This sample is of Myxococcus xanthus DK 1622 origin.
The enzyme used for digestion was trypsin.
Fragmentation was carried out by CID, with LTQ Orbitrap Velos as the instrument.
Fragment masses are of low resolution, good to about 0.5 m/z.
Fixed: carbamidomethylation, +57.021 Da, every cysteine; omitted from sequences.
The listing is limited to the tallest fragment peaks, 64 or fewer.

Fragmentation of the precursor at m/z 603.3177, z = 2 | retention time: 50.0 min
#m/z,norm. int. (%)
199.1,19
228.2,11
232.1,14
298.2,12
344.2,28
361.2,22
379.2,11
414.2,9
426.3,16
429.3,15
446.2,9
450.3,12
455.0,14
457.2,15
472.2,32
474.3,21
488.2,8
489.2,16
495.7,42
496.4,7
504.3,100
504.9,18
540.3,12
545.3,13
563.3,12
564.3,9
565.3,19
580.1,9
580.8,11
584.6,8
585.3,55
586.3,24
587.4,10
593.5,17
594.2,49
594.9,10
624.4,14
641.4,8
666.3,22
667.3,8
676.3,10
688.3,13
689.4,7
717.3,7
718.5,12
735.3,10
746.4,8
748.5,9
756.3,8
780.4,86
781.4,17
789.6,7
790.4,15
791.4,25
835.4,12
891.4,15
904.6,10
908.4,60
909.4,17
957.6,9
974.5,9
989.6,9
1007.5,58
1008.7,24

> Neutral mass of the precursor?
M = (m/z − 1.00728) × 2 = 1204.621 Da.

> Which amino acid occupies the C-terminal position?
The residue is arginine (R).

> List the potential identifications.
VVVQNTDAFGR - 99%

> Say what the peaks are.
232.1 y2 | 379.2 y3 | 450.3 y4 | 565.3 y5 | 666.3 y6 | 780.4 y7 | 908.4 y8 | 1007.5 y9 | 504.3 y9++ | 199.1 b2 | 298.2 b3 | 426.3 b4 | 540.3 b5 | 641.4 b6 | 756.3 b7 | 974.5 b9 | 361.2 y3-H2O | 891.4 y8-NH3 | 624.4 b6-NH3 | 594.2 parent-H2O++ | 667.3 y6 M+1 | 781.4 y7 M+1 | 909.4 y8 M+1 | 1008.7 y9 M+1

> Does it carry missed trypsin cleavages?
Zero.

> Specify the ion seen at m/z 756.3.
The peak at m/z 756.3 belongs to b7, i.e. the first 7 residues (VVVQNTD), charge 1+.

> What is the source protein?
Branched chain amino acid ABC transporter, permease protein (MXAN_6663, Q1CXU3), residues 131 to 141.

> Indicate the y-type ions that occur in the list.
y2, y3, y4, y5, y6, y7, y8 and y9.